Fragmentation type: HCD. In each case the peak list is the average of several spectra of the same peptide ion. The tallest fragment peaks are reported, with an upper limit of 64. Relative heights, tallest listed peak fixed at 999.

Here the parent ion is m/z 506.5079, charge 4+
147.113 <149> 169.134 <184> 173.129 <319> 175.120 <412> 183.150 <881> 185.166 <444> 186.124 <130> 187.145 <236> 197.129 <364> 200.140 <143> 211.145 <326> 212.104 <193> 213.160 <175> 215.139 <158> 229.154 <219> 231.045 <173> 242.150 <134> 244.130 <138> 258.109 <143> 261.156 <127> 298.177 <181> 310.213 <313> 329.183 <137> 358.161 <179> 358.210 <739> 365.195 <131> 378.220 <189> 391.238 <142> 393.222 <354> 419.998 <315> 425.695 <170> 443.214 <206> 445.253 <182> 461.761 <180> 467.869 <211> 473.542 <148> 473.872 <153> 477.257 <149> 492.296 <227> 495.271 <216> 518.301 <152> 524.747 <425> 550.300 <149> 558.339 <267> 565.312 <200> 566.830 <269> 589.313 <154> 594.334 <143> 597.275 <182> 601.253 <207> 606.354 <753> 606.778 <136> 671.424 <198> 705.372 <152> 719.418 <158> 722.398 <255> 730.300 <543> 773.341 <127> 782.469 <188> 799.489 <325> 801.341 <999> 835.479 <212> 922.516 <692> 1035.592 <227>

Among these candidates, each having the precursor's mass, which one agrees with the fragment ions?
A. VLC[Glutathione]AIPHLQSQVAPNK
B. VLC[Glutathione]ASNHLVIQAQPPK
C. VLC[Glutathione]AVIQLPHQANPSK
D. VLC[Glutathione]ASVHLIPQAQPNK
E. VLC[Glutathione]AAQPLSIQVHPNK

Best fit: E

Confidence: 99%
Interpreted peaks: 358.210 is y(3) | 922.516 is y(8) | 185.166 is a(2) | 566.830 is y(10)++ | 722.398 is y(6) | 1035.592 is y(9) | 495.271 is y(4) | 835.479 is y(7) | 378.220 is y(10)+++ | 298.177 is int(PLS) | 461.761 is y(8)++ | 213.160 is b(2) | 518.301 is y(9)++ | 705.372 is y(6)-NH3 | 147.113 is y(1) | 477.257 is y(4)-H2O | 594.334 is y(5) | 244.130 is y(2)-NH3 | 329.183 is int(SIQ) | 365.195 is int(QVH) | 261.156 is y(2)